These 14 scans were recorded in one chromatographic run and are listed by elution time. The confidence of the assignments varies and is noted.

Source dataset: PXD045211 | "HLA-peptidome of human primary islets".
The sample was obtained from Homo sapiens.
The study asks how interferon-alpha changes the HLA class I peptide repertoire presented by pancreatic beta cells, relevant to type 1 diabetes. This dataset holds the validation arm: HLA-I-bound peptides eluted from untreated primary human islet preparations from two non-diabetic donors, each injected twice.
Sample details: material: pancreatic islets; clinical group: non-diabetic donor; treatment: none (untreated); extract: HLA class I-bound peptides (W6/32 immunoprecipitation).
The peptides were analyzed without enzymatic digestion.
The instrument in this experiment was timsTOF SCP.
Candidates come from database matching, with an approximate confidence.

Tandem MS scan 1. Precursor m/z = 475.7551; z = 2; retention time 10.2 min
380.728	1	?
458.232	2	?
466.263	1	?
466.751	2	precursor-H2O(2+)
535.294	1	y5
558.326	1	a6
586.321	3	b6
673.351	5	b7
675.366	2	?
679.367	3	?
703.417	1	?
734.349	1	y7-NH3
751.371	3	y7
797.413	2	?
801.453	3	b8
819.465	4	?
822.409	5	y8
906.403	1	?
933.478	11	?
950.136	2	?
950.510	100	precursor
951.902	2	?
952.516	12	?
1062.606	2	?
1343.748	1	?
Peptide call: KATDAVSKM (90%)

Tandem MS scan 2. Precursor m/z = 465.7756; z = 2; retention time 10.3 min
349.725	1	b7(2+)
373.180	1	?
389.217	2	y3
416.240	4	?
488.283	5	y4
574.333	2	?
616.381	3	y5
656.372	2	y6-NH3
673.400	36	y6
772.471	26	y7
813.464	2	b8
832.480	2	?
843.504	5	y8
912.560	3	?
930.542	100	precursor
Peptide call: SAVGKVRDV (99%)

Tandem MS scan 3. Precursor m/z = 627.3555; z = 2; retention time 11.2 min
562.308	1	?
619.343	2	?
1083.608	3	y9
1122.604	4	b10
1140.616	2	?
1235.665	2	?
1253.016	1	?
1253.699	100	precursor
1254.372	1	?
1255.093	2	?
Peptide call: AVSEHRLSNKL (60%); alternatively IGPYQPNVPVGI (10%); alternatively none of these (30%)
The evidence is split between these peptides.

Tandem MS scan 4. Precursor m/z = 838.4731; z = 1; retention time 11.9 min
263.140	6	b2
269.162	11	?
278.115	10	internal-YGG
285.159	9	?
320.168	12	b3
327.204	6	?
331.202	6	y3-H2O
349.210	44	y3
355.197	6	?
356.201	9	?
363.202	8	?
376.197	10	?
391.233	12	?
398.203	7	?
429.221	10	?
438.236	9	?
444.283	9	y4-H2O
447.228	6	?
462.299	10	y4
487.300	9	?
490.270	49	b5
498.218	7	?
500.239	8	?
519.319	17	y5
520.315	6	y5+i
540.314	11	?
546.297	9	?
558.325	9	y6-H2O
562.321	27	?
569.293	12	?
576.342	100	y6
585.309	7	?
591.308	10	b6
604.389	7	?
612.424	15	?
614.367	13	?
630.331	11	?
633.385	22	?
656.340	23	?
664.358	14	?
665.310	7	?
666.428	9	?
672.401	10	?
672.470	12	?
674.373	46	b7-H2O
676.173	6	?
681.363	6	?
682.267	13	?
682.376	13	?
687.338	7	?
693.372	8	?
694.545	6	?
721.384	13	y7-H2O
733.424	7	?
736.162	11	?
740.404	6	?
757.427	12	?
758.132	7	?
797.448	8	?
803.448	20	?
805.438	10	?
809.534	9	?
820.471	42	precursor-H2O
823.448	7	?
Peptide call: VYGGLTTK (99%)

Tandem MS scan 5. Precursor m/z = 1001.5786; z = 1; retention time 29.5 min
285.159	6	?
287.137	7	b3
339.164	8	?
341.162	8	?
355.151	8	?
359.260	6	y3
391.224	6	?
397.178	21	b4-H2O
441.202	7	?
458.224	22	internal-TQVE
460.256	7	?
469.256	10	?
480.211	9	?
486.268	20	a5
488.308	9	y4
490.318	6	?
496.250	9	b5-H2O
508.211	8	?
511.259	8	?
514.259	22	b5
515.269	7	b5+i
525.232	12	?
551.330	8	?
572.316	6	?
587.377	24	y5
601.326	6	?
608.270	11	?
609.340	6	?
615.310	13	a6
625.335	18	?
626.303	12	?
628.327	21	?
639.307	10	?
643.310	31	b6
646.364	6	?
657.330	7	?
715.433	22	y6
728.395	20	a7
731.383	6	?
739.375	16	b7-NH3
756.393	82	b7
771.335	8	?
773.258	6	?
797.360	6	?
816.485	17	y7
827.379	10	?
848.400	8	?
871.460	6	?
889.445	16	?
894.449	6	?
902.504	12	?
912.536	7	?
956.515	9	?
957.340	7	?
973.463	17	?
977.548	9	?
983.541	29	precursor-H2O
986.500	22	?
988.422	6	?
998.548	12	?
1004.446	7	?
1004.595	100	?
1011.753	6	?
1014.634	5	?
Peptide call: GQTQVEIKV (99%)

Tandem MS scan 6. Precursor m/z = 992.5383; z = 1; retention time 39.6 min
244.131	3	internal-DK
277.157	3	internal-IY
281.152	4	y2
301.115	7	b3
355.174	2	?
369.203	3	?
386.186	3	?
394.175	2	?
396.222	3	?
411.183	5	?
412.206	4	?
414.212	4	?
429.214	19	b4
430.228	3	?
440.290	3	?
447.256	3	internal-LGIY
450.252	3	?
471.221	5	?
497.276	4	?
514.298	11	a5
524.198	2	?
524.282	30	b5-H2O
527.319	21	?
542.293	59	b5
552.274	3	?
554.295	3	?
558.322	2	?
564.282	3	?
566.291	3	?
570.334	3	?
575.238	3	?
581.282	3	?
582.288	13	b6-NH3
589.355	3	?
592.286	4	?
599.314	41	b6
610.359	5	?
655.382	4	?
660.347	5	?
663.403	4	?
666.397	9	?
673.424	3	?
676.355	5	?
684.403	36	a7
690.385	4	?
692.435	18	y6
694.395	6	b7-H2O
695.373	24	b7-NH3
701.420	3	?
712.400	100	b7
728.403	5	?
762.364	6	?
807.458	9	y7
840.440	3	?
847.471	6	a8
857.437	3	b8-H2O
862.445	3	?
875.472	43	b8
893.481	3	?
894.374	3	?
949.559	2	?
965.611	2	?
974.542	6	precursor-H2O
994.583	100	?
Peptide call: GQDKLGIYV (99%)

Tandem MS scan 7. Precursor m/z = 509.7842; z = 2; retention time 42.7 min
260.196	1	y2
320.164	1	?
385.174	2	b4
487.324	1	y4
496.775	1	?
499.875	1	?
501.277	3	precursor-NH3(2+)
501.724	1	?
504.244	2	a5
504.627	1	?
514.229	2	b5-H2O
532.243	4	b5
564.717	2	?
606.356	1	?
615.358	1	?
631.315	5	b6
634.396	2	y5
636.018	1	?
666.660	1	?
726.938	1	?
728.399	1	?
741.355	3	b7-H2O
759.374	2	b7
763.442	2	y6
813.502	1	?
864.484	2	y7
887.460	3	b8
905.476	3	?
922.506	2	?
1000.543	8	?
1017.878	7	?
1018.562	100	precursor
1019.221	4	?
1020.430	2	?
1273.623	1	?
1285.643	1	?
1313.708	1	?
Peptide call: PGTEFVQKL (99%)

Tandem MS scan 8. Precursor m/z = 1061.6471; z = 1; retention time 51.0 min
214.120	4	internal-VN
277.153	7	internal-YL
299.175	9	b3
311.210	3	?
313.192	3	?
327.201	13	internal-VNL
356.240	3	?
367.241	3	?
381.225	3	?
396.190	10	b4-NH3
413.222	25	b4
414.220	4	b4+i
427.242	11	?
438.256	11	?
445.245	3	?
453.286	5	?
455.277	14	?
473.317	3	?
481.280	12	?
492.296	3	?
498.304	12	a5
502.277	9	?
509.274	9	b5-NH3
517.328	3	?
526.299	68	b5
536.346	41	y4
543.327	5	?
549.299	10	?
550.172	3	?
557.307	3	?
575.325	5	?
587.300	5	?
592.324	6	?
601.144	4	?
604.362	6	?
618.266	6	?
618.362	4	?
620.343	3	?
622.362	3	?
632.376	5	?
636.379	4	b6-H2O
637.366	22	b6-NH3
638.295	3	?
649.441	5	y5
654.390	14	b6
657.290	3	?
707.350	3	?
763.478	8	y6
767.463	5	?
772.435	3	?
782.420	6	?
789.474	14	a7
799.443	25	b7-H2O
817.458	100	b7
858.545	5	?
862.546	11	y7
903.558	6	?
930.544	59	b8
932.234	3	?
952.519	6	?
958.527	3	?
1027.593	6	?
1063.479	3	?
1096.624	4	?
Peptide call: AQVNLKYLL (99%)

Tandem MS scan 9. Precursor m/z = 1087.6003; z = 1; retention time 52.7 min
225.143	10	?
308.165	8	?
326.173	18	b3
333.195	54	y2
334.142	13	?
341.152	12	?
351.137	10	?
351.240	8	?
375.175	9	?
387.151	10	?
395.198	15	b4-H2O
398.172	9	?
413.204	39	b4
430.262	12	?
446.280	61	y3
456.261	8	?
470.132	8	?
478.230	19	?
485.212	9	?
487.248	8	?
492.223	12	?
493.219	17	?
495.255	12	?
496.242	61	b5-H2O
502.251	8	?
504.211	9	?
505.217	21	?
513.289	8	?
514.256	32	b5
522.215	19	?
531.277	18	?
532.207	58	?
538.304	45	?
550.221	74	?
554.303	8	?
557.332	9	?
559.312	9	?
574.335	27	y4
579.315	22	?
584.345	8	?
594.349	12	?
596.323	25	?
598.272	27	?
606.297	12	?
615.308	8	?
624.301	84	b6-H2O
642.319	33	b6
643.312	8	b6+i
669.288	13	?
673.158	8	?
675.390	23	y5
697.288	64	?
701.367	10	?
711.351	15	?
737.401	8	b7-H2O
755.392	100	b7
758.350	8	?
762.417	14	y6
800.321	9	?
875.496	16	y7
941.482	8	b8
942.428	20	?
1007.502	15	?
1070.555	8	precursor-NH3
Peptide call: [Gln->pyro-Glu]-QTLSTQLWK (99%)

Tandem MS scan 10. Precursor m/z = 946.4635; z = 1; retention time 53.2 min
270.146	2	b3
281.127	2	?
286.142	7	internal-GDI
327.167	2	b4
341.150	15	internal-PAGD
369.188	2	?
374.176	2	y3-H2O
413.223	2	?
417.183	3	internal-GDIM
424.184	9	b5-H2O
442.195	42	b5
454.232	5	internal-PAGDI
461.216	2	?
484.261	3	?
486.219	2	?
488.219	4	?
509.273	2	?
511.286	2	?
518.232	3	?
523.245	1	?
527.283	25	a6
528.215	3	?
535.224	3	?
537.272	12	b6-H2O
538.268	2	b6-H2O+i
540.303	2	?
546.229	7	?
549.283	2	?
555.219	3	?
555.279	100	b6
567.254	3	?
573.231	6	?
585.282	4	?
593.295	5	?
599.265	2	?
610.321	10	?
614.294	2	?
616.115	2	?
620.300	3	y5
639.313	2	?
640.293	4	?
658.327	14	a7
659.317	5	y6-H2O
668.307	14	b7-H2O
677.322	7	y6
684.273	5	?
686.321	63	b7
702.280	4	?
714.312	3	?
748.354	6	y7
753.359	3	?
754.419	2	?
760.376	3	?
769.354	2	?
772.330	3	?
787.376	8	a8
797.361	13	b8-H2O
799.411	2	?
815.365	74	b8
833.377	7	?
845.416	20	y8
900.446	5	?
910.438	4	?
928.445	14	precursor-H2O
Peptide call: TPAGDIMEL (99%)

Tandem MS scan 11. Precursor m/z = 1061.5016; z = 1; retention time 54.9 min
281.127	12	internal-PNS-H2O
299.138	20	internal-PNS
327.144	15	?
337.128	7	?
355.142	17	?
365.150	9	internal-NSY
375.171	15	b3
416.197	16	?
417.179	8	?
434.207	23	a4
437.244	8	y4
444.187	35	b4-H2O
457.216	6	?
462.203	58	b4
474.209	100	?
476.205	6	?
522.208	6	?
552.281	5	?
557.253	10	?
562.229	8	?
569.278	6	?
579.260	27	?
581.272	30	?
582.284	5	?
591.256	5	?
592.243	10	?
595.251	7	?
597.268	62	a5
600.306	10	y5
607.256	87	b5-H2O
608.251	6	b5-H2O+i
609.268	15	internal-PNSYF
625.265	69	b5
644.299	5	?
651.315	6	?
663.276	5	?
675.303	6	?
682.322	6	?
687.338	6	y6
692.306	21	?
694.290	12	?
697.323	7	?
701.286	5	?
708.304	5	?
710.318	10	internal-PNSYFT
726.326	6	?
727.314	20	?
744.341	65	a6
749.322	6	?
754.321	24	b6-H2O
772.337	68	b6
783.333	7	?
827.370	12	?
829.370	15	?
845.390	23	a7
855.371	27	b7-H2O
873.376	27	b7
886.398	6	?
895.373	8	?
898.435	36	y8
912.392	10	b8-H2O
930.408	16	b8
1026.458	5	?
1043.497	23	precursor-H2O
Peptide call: YPNSYFTGL (99%)

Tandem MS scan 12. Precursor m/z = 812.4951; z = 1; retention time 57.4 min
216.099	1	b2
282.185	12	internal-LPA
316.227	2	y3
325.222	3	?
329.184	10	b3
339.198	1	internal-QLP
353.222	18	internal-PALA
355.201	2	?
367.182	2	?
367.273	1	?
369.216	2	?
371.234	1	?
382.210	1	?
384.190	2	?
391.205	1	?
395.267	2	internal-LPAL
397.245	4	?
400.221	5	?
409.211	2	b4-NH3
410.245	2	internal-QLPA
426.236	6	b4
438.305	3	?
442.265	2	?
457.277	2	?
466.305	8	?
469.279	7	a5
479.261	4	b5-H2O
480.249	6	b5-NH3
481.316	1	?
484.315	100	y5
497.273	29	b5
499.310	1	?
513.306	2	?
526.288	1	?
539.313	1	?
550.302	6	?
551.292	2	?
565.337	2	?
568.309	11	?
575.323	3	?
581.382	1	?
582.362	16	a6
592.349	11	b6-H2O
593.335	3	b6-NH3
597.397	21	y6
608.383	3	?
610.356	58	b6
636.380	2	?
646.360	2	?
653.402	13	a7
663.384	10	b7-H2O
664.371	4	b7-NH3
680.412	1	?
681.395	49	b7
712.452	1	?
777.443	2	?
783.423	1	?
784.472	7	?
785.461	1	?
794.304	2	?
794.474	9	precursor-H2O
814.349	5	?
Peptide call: SQLPALAI (99%)

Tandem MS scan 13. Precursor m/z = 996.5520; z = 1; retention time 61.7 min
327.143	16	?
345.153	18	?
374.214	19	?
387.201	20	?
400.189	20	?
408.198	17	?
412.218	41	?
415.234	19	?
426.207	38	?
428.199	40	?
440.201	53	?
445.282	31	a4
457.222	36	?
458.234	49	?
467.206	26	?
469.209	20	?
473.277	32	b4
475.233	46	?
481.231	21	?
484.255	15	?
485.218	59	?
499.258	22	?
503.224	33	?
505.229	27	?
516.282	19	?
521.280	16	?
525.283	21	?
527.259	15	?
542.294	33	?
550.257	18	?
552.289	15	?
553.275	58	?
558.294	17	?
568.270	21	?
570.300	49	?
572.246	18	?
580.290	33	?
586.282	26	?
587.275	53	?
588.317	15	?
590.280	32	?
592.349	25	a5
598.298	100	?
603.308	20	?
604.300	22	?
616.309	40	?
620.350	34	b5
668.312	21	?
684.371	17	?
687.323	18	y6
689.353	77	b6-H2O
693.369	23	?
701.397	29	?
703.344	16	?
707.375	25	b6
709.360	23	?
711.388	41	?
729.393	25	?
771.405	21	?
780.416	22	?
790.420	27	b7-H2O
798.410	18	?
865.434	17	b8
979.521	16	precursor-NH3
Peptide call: VPIYFSTGL (90%)

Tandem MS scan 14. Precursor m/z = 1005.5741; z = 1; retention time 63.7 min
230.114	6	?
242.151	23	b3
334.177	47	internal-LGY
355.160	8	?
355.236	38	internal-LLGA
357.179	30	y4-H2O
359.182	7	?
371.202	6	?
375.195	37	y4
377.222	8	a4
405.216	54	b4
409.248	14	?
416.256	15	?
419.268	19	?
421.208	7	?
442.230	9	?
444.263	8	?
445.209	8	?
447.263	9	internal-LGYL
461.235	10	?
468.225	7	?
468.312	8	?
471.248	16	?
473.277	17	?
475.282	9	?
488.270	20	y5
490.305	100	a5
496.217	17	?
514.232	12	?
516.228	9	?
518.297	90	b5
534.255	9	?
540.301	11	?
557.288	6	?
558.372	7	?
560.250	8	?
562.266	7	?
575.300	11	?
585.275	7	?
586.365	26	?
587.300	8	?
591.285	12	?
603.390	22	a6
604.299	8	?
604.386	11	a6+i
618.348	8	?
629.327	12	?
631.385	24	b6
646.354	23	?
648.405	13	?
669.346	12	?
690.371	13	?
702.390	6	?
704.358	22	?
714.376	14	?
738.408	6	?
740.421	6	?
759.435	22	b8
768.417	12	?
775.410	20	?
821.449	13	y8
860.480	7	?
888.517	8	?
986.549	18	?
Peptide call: ALGYLLGAID (55%); alternatively ALLGYLQEV (30%); alternatively YQLLLQEV (10%)
The evidence is split between these peptides.